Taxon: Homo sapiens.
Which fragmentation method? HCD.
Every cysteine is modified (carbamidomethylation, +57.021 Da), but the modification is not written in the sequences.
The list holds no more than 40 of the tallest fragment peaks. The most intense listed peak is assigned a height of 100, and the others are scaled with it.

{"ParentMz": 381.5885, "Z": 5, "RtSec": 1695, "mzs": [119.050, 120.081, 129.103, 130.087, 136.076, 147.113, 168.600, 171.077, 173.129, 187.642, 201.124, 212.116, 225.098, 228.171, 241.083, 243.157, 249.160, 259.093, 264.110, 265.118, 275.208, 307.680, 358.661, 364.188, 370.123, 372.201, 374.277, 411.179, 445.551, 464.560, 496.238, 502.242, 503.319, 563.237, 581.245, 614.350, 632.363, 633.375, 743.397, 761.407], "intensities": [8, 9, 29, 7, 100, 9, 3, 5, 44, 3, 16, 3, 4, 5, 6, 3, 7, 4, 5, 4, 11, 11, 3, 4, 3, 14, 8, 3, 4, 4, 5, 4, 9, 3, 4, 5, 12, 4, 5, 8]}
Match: SLYSTSHGFYEEEVKK (prob. 99%)
PTMs: none; Chemical formula: C86H126N20O29; Theoretical neutral mass: 1902.9000 Da; Mass error: +3.2 ppm; Matched intensity: 82%; From protein: Ethylmalonyl-CoA decarboxylase (ECHDC1, Q9NTX5); Location: 30-45; Taxon: Homo sapiens; Neutral mass: 1902.906 Da
Peak identities: 120.081 (immonium F) | 129.103 (y1-H2O) | 130.087 (y1-NH3) | 136.076 (immonium Y) | 147.113 (y1) | 173.129 (a2) | 187.642 (y3²⁺) | 201.124 (b2) | 225.098 (internal SH) | 228.171 (internal VK) | 241.083 (internal EE-H2O) | 243.157 (y4-H2O²⁺) | 259.093 (internal EE) | 275.208 (y2) | 307.680 (y5-H2O²⁺) | 364.188 (b3) | 372.201 (y6-H2O²⁺) | 374.277 (y3) | 503.319 (y4) | 614.350 (y5-H2O) | 632.363 (y5) | 743.397 (y6-H2O) | 761.407 (y6)